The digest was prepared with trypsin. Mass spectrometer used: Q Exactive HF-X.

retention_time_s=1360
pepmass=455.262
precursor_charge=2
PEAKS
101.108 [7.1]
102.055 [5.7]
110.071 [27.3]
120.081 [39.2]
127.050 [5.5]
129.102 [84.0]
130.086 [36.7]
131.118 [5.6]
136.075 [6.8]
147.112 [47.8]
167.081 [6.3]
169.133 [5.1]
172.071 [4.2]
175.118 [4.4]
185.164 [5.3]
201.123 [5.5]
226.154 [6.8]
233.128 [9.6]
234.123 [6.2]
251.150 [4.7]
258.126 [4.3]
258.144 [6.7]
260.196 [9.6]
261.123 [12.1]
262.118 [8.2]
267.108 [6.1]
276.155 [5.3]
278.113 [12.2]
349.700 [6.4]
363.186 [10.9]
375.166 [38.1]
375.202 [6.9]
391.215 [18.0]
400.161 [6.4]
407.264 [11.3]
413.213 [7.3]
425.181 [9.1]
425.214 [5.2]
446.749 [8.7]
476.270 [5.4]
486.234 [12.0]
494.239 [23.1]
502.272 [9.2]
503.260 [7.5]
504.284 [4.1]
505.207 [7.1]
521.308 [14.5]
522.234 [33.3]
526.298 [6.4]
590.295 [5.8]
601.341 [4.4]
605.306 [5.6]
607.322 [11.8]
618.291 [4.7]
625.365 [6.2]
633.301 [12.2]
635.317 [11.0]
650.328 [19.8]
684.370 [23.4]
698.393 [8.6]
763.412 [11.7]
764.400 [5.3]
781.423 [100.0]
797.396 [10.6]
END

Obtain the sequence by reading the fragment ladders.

Precursor record: m/z 455.262 | charge 2+ | neutral mass 908.509 Da.

y ladder from the C-terminus, baseline water + proton = 19.018:
y1 147.112: +128.094 = K
y2 260.196: +113.084 = L/I
y3 407.264: +147.068 = F
y4 521.308: +114.044 = N
y5 684.370: +163.062 = Y
y6 781.423: +97.053 = P
Last y ion to whole peptide (MH+): 128.09 = K

Beginning at a proton (1.007), read the b ions from the N-terminus:
b2 226.154: +225.147 = a gap consistent with K + P
b4 503.260: +277.106 = a gap consistent with N + Y
b5 650.328: +147.068 = F
b6 763.412: +113.084 = L/I
Final b -> MH+ less water: 128.09 = K

KPYNFLK is the matched peptide, and its calculated mass is 908.512 Da. These steps cannot tell L from I.

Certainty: 99%
Ions assigned: y1 = 147.112, y2 = 260.196, y3 = 407.264, y4 = 521.308, y5 = 684.370, y6 = 781.423, y6^2 = 391.215, b2 = 226.154, b4 = 503.260, b5 = 650.328, b6 = 763.412, y1-H2O = 129.102, y1-NH3 = 130.086, y4-NH3 = 504.284, y6-NH3 = 764.400, b4-NH3 = 486.234, b5-NH3 = 633.301, a1 = 101.108, parent-NH3^2 = 446.749, int PY-CO = 233.128, int NF-CO = 234.123, int PY = 261.123, int NF = 262.118, int YN = 278.113, int PYN = 375.166, int NFL = 375.202, int YNF = 425.181, int PYNF = 522.234, int PYNFL = 635.317, F immonium = 120.081, Y immonium = 136.075